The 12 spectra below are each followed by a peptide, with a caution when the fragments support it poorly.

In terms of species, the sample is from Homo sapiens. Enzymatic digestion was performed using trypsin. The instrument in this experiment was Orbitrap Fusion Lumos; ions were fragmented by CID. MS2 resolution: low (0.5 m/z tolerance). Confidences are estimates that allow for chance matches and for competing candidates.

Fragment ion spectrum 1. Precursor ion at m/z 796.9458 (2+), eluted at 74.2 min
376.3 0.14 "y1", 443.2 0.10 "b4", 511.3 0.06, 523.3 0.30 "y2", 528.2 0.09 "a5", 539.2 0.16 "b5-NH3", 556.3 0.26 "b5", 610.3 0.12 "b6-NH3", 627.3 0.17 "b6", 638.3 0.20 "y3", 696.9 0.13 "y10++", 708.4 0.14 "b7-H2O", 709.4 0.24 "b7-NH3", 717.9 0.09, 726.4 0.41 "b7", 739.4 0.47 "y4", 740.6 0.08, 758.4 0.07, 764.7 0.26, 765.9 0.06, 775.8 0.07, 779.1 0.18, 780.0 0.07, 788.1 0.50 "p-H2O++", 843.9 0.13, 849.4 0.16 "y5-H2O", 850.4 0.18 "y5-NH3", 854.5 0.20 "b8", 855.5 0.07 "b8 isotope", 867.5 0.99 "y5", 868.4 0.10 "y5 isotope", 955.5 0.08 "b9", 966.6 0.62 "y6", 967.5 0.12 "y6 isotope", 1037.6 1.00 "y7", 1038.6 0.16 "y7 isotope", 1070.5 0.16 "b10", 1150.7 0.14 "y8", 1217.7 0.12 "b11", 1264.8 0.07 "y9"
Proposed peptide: LSQNIAVQTDFK[+229.1629], 99%

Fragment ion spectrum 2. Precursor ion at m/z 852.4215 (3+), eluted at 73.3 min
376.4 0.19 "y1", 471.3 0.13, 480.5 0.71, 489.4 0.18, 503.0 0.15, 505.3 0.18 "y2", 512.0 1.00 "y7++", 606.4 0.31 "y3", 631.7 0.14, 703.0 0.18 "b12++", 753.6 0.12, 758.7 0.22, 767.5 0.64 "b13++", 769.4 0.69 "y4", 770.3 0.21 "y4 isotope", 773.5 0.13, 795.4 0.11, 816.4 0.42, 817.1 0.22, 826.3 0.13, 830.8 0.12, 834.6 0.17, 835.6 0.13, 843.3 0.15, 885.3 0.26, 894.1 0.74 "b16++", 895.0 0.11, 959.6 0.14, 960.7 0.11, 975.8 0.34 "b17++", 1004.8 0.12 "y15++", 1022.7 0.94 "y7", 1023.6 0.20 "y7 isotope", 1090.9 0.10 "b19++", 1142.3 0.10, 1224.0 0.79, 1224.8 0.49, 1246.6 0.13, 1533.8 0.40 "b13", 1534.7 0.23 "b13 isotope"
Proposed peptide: VIHVVTSEM[+15.9949]DNYEPGVYTEK[+229.1629], 90%

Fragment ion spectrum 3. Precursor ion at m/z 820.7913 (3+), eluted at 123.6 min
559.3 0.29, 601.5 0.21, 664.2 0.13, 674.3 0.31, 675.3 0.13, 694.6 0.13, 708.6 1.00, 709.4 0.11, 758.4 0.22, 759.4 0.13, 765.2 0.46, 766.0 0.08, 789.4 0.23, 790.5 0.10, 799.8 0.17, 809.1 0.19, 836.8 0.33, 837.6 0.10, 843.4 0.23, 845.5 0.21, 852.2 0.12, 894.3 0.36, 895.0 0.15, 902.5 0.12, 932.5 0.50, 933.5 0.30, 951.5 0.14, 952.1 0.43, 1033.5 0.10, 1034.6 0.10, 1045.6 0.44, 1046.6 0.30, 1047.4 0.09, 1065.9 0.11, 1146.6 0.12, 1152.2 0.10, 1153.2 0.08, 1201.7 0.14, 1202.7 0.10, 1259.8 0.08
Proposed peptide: no reliable match

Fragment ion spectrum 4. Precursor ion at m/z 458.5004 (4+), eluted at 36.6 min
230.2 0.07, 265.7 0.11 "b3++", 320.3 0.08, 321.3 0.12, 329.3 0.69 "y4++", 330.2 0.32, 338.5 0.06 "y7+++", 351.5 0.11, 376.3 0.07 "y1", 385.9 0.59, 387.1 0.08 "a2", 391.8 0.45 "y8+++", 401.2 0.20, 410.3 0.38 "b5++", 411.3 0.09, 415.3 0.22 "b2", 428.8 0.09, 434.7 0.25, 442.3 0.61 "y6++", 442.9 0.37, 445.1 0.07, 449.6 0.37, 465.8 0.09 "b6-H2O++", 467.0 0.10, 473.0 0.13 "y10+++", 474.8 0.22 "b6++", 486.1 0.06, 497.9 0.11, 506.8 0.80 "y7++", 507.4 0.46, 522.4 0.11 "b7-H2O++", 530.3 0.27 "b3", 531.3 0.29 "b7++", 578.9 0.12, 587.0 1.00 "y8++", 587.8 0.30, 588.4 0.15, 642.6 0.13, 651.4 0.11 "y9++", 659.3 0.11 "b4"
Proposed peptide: K[+229.1629]GDEC[+57.0215]ELLGHSK[+229.1629], 95%

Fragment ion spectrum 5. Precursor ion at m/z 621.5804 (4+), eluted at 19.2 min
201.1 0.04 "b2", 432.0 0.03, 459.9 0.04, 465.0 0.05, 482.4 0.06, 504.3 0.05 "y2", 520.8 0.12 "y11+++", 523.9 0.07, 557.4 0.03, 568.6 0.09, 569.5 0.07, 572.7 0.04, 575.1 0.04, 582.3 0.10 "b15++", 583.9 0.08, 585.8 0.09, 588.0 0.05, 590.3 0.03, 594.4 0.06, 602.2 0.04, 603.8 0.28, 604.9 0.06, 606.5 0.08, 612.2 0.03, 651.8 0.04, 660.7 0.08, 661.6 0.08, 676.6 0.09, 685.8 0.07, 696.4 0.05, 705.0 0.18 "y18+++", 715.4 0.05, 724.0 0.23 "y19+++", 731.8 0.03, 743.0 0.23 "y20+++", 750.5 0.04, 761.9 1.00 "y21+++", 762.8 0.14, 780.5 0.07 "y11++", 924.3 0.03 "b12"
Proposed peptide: AEGGGGGGRPGAPAAGDGK[+229.1629]TEQK[+229.1629], 99%

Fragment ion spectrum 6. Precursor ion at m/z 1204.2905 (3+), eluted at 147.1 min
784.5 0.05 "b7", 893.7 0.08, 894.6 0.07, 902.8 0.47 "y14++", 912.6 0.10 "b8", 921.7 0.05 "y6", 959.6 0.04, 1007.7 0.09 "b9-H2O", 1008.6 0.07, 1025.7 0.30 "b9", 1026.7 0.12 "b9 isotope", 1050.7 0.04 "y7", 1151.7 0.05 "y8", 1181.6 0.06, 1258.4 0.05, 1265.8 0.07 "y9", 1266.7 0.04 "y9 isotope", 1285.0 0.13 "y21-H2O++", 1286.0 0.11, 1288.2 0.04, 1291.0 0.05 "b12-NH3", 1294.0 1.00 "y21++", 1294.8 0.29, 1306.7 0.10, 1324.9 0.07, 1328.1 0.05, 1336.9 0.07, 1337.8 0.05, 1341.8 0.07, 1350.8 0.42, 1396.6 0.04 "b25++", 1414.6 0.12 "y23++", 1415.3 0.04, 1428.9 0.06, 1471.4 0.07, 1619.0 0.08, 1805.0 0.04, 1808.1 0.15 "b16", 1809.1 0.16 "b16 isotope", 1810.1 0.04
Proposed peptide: STLQQLLQLPQGEEEIPEQIANTETTEDVK[+229.1629], 90%

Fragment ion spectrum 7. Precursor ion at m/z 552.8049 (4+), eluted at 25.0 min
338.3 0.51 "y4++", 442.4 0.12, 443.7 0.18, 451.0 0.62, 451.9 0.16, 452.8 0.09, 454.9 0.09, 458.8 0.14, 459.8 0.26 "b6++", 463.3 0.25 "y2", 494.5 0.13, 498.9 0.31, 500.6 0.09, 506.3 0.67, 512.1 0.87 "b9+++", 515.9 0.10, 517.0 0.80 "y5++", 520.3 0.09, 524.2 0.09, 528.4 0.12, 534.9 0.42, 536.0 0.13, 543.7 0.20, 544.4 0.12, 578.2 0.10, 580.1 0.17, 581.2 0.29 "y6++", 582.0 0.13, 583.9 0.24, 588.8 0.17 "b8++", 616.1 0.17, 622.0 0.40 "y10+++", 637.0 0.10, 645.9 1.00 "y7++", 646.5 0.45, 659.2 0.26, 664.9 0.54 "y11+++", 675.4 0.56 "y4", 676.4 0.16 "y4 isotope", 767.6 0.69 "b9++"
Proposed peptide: SEENTK[+229.1629]EEK[+229.1629]PDSK[+229.1629], 99%

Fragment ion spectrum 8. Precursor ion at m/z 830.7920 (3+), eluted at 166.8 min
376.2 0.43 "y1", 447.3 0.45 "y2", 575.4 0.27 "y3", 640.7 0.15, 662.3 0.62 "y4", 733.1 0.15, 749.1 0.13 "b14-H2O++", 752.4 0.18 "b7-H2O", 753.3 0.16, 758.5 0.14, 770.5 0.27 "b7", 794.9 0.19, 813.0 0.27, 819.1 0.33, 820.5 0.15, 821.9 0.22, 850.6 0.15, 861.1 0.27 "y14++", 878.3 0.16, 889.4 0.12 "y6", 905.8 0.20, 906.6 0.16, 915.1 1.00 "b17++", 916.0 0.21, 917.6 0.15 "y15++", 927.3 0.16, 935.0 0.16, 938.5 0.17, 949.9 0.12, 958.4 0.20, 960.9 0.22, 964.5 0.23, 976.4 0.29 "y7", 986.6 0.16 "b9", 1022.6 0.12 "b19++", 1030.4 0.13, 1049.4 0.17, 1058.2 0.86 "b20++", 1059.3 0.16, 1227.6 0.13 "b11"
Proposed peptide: QQLSSLITDLQSSISNLSQAK[+229.1629], 99%

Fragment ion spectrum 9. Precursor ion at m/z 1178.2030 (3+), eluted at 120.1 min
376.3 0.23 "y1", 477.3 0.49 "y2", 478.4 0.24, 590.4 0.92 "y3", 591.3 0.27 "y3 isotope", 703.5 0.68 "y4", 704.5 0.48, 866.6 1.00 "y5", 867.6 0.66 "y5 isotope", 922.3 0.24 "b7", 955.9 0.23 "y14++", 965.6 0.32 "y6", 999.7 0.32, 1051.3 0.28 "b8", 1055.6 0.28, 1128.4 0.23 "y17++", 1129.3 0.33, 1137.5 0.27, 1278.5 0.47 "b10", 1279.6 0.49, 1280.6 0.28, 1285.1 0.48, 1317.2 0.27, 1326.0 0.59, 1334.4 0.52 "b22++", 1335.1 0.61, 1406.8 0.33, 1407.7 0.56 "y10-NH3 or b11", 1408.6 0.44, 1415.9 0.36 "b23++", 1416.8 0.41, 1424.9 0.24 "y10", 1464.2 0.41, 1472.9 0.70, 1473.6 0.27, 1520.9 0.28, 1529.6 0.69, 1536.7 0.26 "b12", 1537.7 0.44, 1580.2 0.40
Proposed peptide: RQDEDYDEQVEESLQDEDDNDVYILTK[+229.1629], 99%

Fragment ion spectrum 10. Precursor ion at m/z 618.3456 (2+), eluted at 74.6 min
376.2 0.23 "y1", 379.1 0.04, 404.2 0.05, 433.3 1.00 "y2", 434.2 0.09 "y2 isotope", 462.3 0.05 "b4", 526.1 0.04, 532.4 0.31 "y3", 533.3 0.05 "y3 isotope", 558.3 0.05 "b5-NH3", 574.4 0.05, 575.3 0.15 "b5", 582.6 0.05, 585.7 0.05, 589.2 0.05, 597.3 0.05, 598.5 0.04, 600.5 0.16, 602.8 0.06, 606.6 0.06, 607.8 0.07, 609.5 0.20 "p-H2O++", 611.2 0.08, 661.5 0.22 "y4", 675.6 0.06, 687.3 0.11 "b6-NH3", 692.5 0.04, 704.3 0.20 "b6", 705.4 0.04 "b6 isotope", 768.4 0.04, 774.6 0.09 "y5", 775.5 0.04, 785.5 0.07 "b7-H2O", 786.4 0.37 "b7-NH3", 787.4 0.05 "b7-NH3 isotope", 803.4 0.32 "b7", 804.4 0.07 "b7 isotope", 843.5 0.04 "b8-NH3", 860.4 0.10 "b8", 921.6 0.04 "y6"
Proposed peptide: ANEFLEVGK[+229.1629], 99%

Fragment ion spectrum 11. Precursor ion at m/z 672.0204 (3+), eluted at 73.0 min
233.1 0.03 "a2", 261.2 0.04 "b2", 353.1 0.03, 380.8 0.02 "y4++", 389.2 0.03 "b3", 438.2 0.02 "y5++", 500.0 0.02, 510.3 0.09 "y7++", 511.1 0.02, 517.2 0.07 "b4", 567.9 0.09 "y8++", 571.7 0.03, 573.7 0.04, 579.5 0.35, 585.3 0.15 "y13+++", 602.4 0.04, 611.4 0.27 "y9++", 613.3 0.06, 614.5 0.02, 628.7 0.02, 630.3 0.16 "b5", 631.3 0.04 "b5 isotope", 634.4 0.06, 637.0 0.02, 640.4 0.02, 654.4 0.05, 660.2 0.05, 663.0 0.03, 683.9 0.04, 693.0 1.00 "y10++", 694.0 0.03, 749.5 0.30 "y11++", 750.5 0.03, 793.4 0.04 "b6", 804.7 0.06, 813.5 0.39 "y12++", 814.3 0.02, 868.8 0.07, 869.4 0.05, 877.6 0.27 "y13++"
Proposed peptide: LFQQIYSDGSDEVK[+229.1629]R, 99%

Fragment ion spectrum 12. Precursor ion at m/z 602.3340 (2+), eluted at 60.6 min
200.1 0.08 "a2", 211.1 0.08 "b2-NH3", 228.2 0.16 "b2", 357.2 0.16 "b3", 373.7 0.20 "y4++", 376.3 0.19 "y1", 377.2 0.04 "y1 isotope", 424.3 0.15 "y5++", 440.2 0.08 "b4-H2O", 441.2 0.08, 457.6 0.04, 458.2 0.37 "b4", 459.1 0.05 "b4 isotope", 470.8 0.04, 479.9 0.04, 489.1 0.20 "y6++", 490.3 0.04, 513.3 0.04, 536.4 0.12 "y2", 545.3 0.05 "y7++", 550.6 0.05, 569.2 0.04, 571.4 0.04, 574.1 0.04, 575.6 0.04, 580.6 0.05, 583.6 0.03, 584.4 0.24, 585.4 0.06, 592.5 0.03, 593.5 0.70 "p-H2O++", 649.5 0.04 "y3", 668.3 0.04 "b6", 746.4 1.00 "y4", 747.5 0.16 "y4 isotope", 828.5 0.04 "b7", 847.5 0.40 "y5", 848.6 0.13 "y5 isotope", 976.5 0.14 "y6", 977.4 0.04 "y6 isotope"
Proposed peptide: NLETPLC[+57.0215]K[+229.1629], 99%